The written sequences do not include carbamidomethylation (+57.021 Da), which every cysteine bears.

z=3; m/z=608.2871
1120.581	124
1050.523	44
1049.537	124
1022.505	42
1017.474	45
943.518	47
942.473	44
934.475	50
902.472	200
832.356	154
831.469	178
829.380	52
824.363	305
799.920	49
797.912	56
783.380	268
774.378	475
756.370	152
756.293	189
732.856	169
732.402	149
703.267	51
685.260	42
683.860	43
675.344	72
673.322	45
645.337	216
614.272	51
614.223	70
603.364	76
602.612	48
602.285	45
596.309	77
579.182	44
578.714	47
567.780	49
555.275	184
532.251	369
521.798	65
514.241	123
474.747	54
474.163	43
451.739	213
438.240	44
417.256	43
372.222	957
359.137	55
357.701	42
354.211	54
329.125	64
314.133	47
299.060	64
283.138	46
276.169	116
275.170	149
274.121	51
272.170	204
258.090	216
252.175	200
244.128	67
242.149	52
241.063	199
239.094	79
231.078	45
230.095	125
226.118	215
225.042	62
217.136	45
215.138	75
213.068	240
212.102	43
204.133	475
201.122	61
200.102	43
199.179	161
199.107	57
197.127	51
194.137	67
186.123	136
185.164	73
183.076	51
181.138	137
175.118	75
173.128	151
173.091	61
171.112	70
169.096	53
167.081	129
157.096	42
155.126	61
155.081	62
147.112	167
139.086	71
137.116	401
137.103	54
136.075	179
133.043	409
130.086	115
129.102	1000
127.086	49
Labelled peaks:
| m/z | ion |
|---|---|
| 147.112 | y1 |
| 204.133 | y2 |
| 275.170 | y3 |
| 372.222 | y4 |
| 532.251 | y5 |
| 645.337 | y6 |
| 774.378 | y7 |
| 902.472 | y8 |
| 451.739 | y8(2+) |
| 1049.537 | y9 |
| 1120.581 | y10 |
| 596.309 | y11(2+) |
| 675.344 | y13(2+) |
| 732.856 | y14(2+) |
| 783.380 | y15(2+) |
| 258.090 | b2 |
| 359.137 | b3 |
| 474.163 | b4 |
| 703.267 | b7 |
| 129.102 | y1-H2O |
| 130.086 | y1-NH3 |
| 186.123 | y2-H2O |
| 354.211 | y4-H2O |
| 756.370 | y7-H2O |
| 614.223 | b6-H2O |
| 685.260 | b7-H2O |
| 756.293 | b8-H2O |
| 133.043 | a1 |
| 230.095 | a2 |
| 602.285 | precursor-H2O(3+) |
| 602.612 | precursor-NH3(3+) |
| 155.081 | int TA-H2O |
| 169.096 | int PA |
| 171.112 | int PT-CO |
| 173.091 | int TA |
| 199.107 | int PT |
| 226.118 | int PAG |
| 244.128 | int TAA |
| 274.121 | int IC |
| 276.169 | int FK |
| 314.133 | int PTD |
| 329.125 | int CPA |
First choice: CPTDGTAAFKEICPAGK, 99%
Theoretical neutral mass: 1821.8390 Da | Mass error: +0.3 ppm | Explained intensity: 59% | Bond coverage: 14 of 16 | Protein: Latent-transforming growth factor beta-binding protein 3 (LTBP3, Q9NS15) | Location: 443-459 | Neutral mass: 1821.839 Da

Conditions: The origin of the sample is Homo sapiens. Conditions of this sample: strain: MDA-MB-231; material: conditioned medium (secretome); method: SILAC, Q Exactive. Enzyme: trypsin. The spectra were recorded with HCD fragmentation.